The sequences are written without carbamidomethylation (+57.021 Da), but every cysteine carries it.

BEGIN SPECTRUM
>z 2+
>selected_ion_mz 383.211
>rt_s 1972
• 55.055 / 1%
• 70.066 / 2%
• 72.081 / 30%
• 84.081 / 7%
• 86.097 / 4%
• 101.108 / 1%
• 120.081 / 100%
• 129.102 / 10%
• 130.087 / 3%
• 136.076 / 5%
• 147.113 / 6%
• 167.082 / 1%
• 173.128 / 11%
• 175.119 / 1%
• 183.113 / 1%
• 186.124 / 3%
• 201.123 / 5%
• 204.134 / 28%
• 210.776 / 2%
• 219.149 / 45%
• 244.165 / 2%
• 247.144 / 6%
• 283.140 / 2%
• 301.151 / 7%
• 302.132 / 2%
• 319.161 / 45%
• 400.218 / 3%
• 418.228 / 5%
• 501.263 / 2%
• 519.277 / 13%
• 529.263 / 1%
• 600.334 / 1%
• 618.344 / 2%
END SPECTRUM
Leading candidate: FVTVN(+0.98)GK
Assignment confidence: 95%
Mods: deamidation on N5
Monoisotopic mass: 764.4069 Da
Share of listed intensity explained: 94%
Backbone bonds with an ion: 6 of 6
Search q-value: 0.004
Fragment ions:
imm. V: 72.081
imm. K-NH3: 84.081
imm. K: 101.108
imm. F: 120.081
y1-H2O: 129.102
y1-NH3: 130.087
y1: 147.113
int(VT-CO): 173.128
int(VT-H2O): 183.113
y2-H2O: 186.124
int(VT): 201.123
y2: 204.134
a2: 219.149
b2: 247.144
y3-H2O: 301.151
y3-NH3: 302.132
y3: 319.161
y4-H2O: 400.218
y4: 418.228
y5-H2O: 501.263
y5: 519.277
y6-H2O: 600.334
y6: 618.344

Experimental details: Conditions of this sample: organism: human gut metagenome; material: feces. The protein sample was treated with trypsin for digestion. Which instrument? Q Exactive HF.